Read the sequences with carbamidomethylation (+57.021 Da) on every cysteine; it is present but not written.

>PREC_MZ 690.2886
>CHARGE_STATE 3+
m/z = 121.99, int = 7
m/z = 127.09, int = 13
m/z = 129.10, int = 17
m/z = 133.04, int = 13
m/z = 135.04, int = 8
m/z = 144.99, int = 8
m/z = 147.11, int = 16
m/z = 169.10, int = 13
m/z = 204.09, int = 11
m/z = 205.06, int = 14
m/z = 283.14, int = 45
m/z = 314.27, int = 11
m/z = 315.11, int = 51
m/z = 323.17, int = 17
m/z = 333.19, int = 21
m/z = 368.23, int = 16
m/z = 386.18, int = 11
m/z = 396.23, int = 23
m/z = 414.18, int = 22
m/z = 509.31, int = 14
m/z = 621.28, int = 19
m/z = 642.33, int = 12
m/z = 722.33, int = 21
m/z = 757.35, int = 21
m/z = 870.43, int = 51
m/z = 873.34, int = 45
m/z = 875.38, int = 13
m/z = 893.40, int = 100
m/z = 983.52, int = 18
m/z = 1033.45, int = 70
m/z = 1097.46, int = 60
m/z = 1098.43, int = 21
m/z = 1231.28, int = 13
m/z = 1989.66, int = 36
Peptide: GPCVSDQEVGM(ox)GNTCQWK
Confidence in the match: confident
Formula: C83H129N25O31S3
Mass error: -0.4 ppm
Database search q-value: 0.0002
Precursor neutral mass: 2067.844 Da
Order not shown by the fragments: G1-C3, S5-E8, G10-M11, G12-N13, C15-Q16
Ion assignments: y1 147.11 | y2 333.19 | y4 621.28 | y5 722.33 | y7 893.40 | y9 1097.46 | b3 315.11 | b4 414.18 | b8 873.34 | y1-H2O 129.10 | y7-H2O 875.38 | y9-CH4SO 1033.45 | a2 127.09 | int. GM(ox) 205.06 | imm(C(cam)) 133.04

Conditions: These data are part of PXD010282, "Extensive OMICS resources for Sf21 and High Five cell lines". Species listed for the study: Spodoptera frugiperda and Trichoplusia ni. Conditions of this sample: strain: High Five; material: cells; extract: tryptic peptides, high pH reversed-phase prefractionated; method: MaxQuant Andromeda peak list, HCD FTMS. Proteins were subjected to digestion with trypsin. Processing: isotope clusters collapsed and converted to charge 1; other peaks left as measured.